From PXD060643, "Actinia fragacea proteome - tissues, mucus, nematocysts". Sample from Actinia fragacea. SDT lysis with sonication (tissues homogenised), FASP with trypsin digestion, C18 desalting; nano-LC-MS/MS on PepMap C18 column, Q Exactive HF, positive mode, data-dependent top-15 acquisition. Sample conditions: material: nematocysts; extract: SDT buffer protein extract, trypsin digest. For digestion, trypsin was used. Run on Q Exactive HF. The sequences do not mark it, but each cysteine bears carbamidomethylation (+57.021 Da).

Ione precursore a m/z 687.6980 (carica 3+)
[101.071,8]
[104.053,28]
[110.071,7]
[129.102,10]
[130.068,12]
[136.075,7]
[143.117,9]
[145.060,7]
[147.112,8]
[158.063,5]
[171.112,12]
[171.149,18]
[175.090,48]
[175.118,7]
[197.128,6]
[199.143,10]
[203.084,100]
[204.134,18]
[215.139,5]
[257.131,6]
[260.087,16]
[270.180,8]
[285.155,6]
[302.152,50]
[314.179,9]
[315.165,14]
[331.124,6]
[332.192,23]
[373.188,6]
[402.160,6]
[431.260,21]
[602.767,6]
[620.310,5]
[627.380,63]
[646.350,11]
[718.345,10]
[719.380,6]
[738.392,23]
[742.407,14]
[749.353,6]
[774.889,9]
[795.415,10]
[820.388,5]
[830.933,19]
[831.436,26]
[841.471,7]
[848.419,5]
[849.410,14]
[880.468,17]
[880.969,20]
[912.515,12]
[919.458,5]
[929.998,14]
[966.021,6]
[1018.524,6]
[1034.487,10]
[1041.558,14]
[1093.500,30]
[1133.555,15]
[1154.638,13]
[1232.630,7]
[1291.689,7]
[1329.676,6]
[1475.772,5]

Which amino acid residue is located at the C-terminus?
It is lysine (K).

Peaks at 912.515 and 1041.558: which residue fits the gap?
Measured gap 129.043 versus residue mass 129.043: a match to glutamate (E).

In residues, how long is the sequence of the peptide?
Residue count: 20.

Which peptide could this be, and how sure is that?
MAVVANPSHLEAVDPVVQGK [99%]

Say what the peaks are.
m/z 203.084: b2
m/z 627.380: y6
m/z 302.152: b3
m/z 175.090: a2
m/z 104.053: M immonium
m/z 831.436: y16++ M+1
m/z 332.192: y3
m/z 738.392: y14++
m/z 431.260: y4
m/z 880.969: y17++ M+1
m/z 830.933: y16++
m/z 171.149: internal-VV-CO
m/z 204.134: y2
m/z 880.468: y17++
m/z 929.998: y18++
m/z 315.165: y3-NH3
m/z 742.407: y7
m/z 1041.558: y10
m/z 1154.638: y11
m/z 171.112: internal-AV
m/z 912.515: y9
m/z 646.350: y12++
m/z 795.415: y15++
m/z 129.102: y1-H2O
m/z 199.143: internal-VV
m/z 143.117: internal-AV-CO
m/z 314.179: y3-H2O
m/z 147.112: y1
m/z 270.180: internal-AVV
m/z 101.071: Q immonium
m/z 841.471: y8
m/z 1291.689: y12
m/z 110.071: H immonium
m/z 285.155: internal-VAN
m/z 197.128: internal-PV
m/z 1475.772: y14

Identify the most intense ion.
For m/z 203.084, the assignment is b2: the first 2 residues (MA), charge 1+.

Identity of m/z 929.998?
The peak at m/z 929.998 is assigned to y18++, which represents the last 18 residues (VVANPSHLEAVDPVVQGK), charge 2+.